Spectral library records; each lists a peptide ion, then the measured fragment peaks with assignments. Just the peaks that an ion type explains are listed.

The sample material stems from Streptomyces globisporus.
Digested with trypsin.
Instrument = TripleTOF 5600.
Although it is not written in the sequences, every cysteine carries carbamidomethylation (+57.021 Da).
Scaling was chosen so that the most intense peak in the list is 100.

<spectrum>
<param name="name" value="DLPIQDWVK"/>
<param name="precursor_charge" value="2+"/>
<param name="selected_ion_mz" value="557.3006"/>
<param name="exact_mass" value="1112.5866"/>
<peakList>
<p mz="885.475" RelativeIntensity="86.3" ion="y_7"/>
<p mz="788.419" RelativeIntensity="23.0" ion="y_6"/>
<p mz="675.354" RelativeIntensity="27.0" ion="y_5"/>
<p mz="658.312" RelativeIntensity="6.7" ion="y_5-NH3"/>
<p mz="657.353" RelativeIntensity="3.4" ion="y_5-H2O"/>
<p mz="547.290" RelativeIntensity="4.3" ion="y_4"/>
<p mz="454.232" RelativeIntensity="5.5" ion="int PIQD"/>
<p mz="443.249" RelativeIntensity="100.0" ion="y_7++"/>
<p mz="432.266" RelativeIntensity="9.2" ion="y_3"/>
<p mz="339.203" RelativeIntensity="4.7" ion="int PIQ"/>
<p mz="246.183" RelativeIntensity="3.5" ion="y_2"/>
<p mz="229.120" RelativeIntensity="8.7" ion="b_2"/>
<p mz="201.126" RelativeIntensity="43.7" ion="a_2"/>
<p mz="147.115" RelativeIntensity="8.6" ion="y_1"/>
<p mz="86.099" RelativeIntensity="10.5" ion="immonium L/I"/>
<p mz="72.083" RelativeIntensity="3.6" ion="immonium V"/>
<p mz="70.067" RelativeIntensity="7.9" ion="immonium P"/>
</peakList>
</spectrum>
Confidence: 99%

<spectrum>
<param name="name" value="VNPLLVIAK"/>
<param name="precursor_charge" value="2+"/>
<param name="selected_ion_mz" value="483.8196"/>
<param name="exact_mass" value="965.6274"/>
<peakList>
<p mz="753.510" RelativeIntensity="100.0" ion="y_7"/>
<p mz="656.470" RelativeIntensity="6.3" ion="y_6"/>
<p mz="543.385" RelativeIntensity="8.8" ion="y_5"/>
<p mz="430.299" RelativeIntensity="10.2" ion="y_4"/>
<p mz="423.294" RelativeIntensity="15.9" ion="int PLLV"/>
<p mz="377.261" RelativeIntensity="33.2" ion="y_7++"/>
<p mz="331.239" RelativeIntensity="5.6" ion="y_3"/>
<p mz="324.227" RelativeIntensity="14.5" ion="int PLL"/>
<p mz="214.117" RelativeIntensity="41.3" ion="b_2"/>
<p mz="211.145" RelativeIntensity="12.4" ion="int PL"/>
<p mz="197.095" RelativeIntensity="8.9" ion="b_2-NH3"/>
<p mz="183.149" RelativeIntensity="10.9" ion="int PL-CO"/>
<p mz="147.114" RelativeIntensity="6.1" ion="y_1"/>
<p mz="86.097" RelativeIntensity="10.5" ion="immonium L/I"/>
<p mz="72.082" RelativeIntensity="24.0" ion="immonium V"/>
</peakList>
</spectrum>
Confidence: 99%

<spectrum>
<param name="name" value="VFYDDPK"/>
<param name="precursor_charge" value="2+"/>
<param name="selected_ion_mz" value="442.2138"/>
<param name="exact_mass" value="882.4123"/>
<peakList>
<p mz="784.349" RelativeIntensity="20.4" ion="y_6"/>
<p mz="637.286" RelativeIntensity="75.3" ion="y_5"/>
<p mz="474.216" RelativeIntensity="8.3" ion="y_4"/>
<p mz="247.147" RelativeIntensity="32.3" ion="b_2"/>
<p mz="244.167" RelativeIntensity="100.0" ion="y_2"/>
<p mz="226.154" RelativeIntensity="7.6" ion="y_2-H2O"/>
<p mz="219.150" RelativeIntensity="62.9" ion="a_2"/>
<p mz="120.082" RelativeIntensity="50.4" ion="immonium F"/>
<p mz="84.081" RelativeIntensity="7.0" ion="immonium K-NH3"/>
<p mz="72.083" RelativeIntensity="25.0" ion="immonium V"/>
<p mz="70.068" RelativeIntensity="10.2" ion="immonium P"/>
</peakList>
</spectrum>
Confidence: 99%

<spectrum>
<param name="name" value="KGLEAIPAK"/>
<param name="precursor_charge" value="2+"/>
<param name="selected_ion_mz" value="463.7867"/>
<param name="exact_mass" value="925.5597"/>
<peakList>
<p mz="798.466" RelativeIntensity="55.8" ion="y_8"/>
<p mz="780.467" RelativeIntensity="30.4" ion="b_8"/>
<p mz="628.356" RelativeIntensity="8.7" ion="y_6"/>
<p mz="612.369" RelativeIntensity="35.4" ion="b_6"/>
<p mz="595.353" RelativeIntensity="9.0" ion="b_6-NH3"/>
<p mz="594.370" RelativeIntensity="7.8" ion="b_6-H2O"/>
<p mz="499.323" RelativeIntensity="10.9" ion="y_5"/>
<p mz="499.289" RelativeIntensity="16.9" ion="b_5"/>
<p mz="482.257" RelativeIntensity="10.4" ion="b_5-NH3"/>
<p mz="455.279" RelativeIntensity="37.4" ion="precursor-NH3++"/>
<p mz="371.195" RelativeIntensity="15.6" ion="int GLEA"/>
<p mz="315.204" RelativeIntensity="100.0" ion="y_3"/>
<p mz="300.156" RelativeIntensity="8.8" ion="int GLE"/>
<p mz="218.151" RelativeIntensity="25.6" ion="y_2"/>
<p mz="171.113" RelativeIntensity="8.4" ion="int GL"/>
<p mz="143.118" RelativeIntensity="7.8" ion="int GL-CO"/>
<p mz="129.103" RelativeIntensity="86.6" ion="y_1-H2O"/>
<p mz="86.099" RelativeIntensity="13.4" ion="immonium L/I"/>
<p mz="70.067" RelativeIntensity="15.3" ion="immonium P"/>
</peakList>
</spectrum>
Confidence: 99%

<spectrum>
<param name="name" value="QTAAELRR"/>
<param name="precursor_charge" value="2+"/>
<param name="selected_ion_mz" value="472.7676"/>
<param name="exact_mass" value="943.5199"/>
<peakList>
<p mz="816.462" RelativeIntensity="5.6" ion="y_7"/>
<p mz="770.409" RelativeIntensity="17.3" ion="b_7"/>
<p mz="698.388" RelativeIntensity="18.2" ion="y_6-NH3"/>
<p mz="464.256" RelativeIntensity="100.0" ion="precursor-NH3++"/>
<p mz="444.301" RelativeIntensity="7.2" ion="y_3"/>
<p mz="427.277" RelativeIntensity="14.4" ion="y_3-NH3"/>
<p mz="408.735" RelativeIntensity="4.8" ion="y_7++"/>
<p mz="284.125" RelativeIntensity="6.6" ion="b_3-NH3"/>
<p mz="112.086" RelativeIntensity="5.2" ion="immonium R-NH3"/>
<p mz="101.071" RelativeIntensity="8.1" ion="a_1"/>
</peakList>
</spectrum>
Confidence: 99%